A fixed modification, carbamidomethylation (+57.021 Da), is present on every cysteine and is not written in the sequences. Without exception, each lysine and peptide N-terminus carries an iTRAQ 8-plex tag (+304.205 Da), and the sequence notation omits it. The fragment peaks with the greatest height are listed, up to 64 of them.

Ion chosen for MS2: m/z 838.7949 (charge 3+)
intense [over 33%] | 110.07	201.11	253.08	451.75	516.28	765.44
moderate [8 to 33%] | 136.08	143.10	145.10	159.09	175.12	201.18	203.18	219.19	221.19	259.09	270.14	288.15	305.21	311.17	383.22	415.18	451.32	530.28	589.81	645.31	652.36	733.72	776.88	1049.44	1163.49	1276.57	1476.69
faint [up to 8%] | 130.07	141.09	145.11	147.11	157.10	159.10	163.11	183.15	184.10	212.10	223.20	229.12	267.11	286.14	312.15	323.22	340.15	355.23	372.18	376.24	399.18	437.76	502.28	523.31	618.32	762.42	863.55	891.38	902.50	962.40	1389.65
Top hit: FAEIHEFGTTDVKDIAL, almost certain
Mods: only the fixed ones
Formula: C101[13C]14H180N26[15N]2O34
Precursor error: +0.1 ppm
Matched intensity: 28%
Backbone bonds with an ion: 9 of 16
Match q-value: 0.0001
Protein match: Adenosine kinase (C7M84_024003, A0A3R7MPY8)
Protein positions: 168-184
Organism: Penaeus vannamei
Precursor neutral mass: 2513.363 Da
Order not shown by the fragments: F1-A2, T9-D11, K13-L17
Identified fragments: 863.55 y5, 523.31 b2 +FA, 652.36 b3 +E, 765.44 b4 +I, 902.50 b5 +H, 451.75 b5++, 516.28 b6++ +E, 589.81 b7++ +F, 618.32 b8++ +G, 776.88 b11++ +TTD, 762.42 internal DVKD, 110.07 H immonium

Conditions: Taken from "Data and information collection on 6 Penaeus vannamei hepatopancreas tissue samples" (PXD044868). Sample source (organism): Penaeus vannamei. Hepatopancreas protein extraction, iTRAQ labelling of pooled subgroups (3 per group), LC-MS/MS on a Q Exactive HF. Sample details: material: hepatopancreas; treatment: white spot syndrome virus infection; time: 12 h post infection. Proteolysis: trypsin. Instrument = Q Exactive HF.